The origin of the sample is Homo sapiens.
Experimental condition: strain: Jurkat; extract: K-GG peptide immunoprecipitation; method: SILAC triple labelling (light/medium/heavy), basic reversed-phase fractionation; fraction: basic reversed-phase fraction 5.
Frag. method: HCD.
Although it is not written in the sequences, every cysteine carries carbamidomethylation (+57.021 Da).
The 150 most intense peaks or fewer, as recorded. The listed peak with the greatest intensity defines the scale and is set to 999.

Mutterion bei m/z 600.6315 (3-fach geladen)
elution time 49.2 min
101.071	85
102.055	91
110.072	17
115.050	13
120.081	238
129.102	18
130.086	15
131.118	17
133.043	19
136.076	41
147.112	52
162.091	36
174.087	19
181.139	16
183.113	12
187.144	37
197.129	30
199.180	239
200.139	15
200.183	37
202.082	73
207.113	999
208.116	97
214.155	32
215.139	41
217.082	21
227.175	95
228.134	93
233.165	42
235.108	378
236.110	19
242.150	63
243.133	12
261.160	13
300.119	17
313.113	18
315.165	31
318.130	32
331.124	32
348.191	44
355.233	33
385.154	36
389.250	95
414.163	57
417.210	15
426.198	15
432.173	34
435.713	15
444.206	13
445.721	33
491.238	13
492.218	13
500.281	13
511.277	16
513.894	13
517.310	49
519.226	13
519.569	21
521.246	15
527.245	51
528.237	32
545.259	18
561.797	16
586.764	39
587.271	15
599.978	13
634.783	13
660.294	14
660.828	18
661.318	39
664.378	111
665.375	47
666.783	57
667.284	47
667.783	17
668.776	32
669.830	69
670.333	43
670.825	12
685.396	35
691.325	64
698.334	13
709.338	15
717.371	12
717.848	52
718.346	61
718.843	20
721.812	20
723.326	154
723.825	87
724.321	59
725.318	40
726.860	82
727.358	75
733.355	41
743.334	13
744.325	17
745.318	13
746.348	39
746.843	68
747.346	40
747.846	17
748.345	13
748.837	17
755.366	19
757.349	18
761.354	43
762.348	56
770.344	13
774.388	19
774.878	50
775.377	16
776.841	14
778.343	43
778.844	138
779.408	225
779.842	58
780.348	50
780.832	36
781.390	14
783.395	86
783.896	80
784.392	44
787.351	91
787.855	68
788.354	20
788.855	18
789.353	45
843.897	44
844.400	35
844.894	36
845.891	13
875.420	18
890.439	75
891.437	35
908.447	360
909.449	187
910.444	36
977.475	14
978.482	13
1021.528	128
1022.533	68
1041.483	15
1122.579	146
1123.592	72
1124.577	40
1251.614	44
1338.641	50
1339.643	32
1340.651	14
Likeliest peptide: SFINSETIEDFQKKN
Estimated confidence: secure
Mods: none | Calculated mass: 1798.8737 Da | Explained intensity: 62% | Backbone bonds with an ion: 12 of 14 | Protein: Zinc finger protein 518B (ZNF518B, Q9C0D4) | Precursor neutral mass: 1798.873 Da
Annotation: 101.071 -> immonium Q, 102.055 -> immonium E, 115.050 -> y(1)-H2O, 120.081 -> immonium F, 174.087 -> int(NS-CO), 187.144 -> int(TI-CO), 197.129 -> int(TI-H2O), 200.139 -> int(IN-CO), 202.082 -> int(NS), 207.113 -> a(2), 208.116 -> a(2) iso1, 215.139 -> int(TI), 217.082 -> int(SE), 228.134 -> int(IN), 235.108 -> b(2), 236.110 -> b(2) iso1, 243.133 -> int(IE), 261.160 -> y(2), 300.119 -> int(SET-H2O), 313.113 -> int(NSE-H2O), 315.165 -> int(INS), 318.130 -> int(SET), 331.124 -> int(NSE), 348.191 -> b(3), 389.250 -> y(3), 432.173 -> int(NSET), 444.206 -> int(INSE), 445.721 -> y(7)-H2O^2, 500.281 -> y(4)-NH3, 517.310 -> y(4), 561.797 -> y(9)^2, 660.294 -> b(6)-H2O, 660.828 -> y(11)-H2O^2, 661.318 -> y(11)-NH3^2, 664.378 -> y(5), 669.830 -> y(11)^2, 670.333 -> y(11)^2 iso1, 717.848 -> y(12)-H2O^2, 718.346 -> y(12)-NH3^2, 718.843 -> y(12)-NH3^2 iso1, 726.860 -> y(12)^2, 727.358 -> y(12)^2 iso1, 761.354 -> b(7)-H2O, 774.388 -> y(13)-H2O^2, 774.878 -> y(13)-NH3^2, 775.377 -> y(13)-NH3^2 iso1, 779.408 -> y(6), 783.395 -> y(13)^2, 783.896 -> y(13)^2 iso1, 784.392 -> y(13)^2 iso2, 875.420 -> b(8)-NH3, 890.439 -> y(7)-H2O, 891.437 -> y(7)-H2O iso1, 908.447 -> y(7), 909.449 -> y(7) iso1, 1021.528 -> y(8), 1022.533 -> y(8) iso1, 1122.579 -> y(9), 1123.592 -> y(9) iso1, 1251.614 -> y(10), 1338.641 -> y(11), 1339.643 -> y(11) iso1, 1340.651 -> y(11) iso2